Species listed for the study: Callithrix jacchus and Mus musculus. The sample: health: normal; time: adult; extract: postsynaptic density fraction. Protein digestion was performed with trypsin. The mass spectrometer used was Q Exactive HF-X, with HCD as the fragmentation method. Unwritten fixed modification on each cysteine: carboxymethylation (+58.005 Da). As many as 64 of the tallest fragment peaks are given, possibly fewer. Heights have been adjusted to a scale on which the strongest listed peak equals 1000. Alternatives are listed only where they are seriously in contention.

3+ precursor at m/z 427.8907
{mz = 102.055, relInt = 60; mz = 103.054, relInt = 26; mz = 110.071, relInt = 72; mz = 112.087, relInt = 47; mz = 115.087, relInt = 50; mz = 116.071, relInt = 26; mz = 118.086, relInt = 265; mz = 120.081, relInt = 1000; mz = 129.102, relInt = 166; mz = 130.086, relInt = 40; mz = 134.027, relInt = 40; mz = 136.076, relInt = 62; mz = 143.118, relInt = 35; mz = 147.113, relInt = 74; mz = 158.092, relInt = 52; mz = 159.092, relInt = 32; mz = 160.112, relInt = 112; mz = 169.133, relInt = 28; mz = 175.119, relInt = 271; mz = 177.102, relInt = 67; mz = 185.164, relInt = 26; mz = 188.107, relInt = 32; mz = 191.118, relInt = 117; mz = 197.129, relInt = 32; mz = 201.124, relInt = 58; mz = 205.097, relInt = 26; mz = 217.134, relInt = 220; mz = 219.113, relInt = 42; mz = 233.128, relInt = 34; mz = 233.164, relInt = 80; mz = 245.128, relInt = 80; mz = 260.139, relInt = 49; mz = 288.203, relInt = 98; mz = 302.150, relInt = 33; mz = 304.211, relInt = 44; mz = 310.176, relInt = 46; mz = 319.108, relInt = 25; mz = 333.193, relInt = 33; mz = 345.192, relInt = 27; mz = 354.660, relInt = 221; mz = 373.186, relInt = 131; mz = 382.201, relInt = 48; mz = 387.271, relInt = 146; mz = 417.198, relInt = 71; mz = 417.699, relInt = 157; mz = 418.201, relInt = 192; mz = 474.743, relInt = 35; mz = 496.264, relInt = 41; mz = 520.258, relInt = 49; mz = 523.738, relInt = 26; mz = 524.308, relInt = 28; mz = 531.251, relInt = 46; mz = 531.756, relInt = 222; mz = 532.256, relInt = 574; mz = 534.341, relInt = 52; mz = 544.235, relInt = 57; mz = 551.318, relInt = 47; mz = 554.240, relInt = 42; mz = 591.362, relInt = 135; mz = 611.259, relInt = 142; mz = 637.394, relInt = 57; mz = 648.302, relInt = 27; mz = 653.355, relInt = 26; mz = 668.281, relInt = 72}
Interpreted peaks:
- 102.055: immonium E
- 112.087: immonium R-NH3
- 120.081: immonium F
- 158.092: y1-NH3+
- 175.119: y1+
- 288.203: y2+
- 387.271: y3+
- 534.341: y4+
- 544.235: b5+
- 591.362: y5+
Peptide call: KDNEGFGFVLR
ID confidence: very strong
Theoretical neutral mass: 1280.6513 Da
Precursor error: -0.8 ppm
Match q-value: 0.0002
Order not shown by the fragments: K1-G5